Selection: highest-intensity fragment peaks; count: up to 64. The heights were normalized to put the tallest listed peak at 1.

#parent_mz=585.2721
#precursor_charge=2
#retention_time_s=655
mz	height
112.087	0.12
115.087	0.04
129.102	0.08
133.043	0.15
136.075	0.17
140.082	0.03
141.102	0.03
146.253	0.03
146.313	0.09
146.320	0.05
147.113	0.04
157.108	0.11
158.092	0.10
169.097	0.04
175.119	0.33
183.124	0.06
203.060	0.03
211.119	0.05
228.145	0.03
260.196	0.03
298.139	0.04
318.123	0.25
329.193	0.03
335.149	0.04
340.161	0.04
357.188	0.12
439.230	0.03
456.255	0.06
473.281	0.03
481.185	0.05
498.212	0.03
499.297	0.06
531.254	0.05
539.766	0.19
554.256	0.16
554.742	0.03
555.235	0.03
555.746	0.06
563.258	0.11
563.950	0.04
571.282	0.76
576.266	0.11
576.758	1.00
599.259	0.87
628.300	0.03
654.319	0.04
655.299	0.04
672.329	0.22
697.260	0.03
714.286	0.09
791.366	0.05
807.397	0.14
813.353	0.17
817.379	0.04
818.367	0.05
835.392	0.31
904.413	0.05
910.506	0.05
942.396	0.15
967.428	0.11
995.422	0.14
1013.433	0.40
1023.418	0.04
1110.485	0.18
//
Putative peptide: RAEVDTYC(cam)R 0.99
Molecular formula: C47H76N16O17S | Share of listed intensity explained: 80% | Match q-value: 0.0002 | Protein match: HLA class II histocompatibility antigen, DR beta 4 chain (HLA-DRB4, P13762) | Order taken from the database: none
Fragment ions:
m/z 112.09: imm. R-NH3
m/z 133.04: imm. C(cam)
m/z 136.08: imm. Y
m/z 157.11: y1-H2O+
m/z 158.09: y1-NH3+
m/z 175.12: y1+
m/z 211.12: b2-NH3+
m/z 228.15: b2+
m/z 318.12: y2-NH3+
m/z 329.19: a3+
m/z 335.15: y2+
m/z 340.16: b3-NH3+
m/z 357.19: b3+
m/z 439.23: b4-NH3+
m/z 456.26: b4+
m/z 481.19: y3-NH3+
m/z 498.21: y3+
m/z 554.26: b5-NH3+
m/z 571.28: b5+
m/z 576.27: precursor-H2O++
m/z 576.76: precursor-NH3++
m/z 599.26: y4+
m/z 654.32: b6-H2O+
m/z 655.30: b6-NH3+
m/z 672.33: b6+
m/z 697.26: y5-NH3+
m/z 714.29: y5+
m/z 807.40: a7+
m/z 813.35: y6+
m/z 817.38: b7-H2O+
m/z 818.37: b7-NH3+
m/z 835.39: b7+
m/z 942.40: y7+
m/z 967.43: a8+
m/z 995.42: b8+
m/z 1013.43: y8+

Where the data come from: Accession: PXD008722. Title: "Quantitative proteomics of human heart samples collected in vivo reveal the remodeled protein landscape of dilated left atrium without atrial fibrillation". Taxon: Homo sapiens. Sample conditions: material: right atrium biopsy; clinical group: mitral valve regurgitation; fraction: 11. Digestion enzyme: trypsin. Run on Q Exactive, fragmented with HCD.